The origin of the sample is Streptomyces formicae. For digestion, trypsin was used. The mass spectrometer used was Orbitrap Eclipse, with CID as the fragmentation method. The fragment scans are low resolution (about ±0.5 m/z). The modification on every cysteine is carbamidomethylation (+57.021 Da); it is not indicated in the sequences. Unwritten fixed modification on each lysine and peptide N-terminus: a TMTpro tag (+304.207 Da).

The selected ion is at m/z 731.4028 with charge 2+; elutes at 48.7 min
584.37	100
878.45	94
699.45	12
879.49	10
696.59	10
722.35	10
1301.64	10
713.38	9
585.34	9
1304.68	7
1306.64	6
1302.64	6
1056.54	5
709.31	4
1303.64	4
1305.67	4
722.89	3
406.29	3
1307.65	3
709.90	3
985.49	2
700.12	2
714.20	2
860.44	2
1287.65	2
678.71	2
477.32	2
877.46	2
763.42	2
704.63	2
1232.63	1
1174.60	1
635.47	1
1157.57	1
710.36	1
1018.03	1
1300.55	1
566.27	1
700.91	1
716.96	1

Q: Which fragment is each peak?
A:
584.37 → y6+
878.45 → b7+
699.45 → y7+
879.49 → b7+ isotope
722.35 → p-H2O++
585.34 → y6+ isotope
1056.54 → y12+
406.29 → b1+
985.49 → y11+
860.44 → b7-H2O+
1287.65 → b12+
477.32 → b2+
763.42 → b6+
1174.60 → b11+

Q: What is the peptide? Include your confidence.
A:
- TAGTGADPAGALR | 99%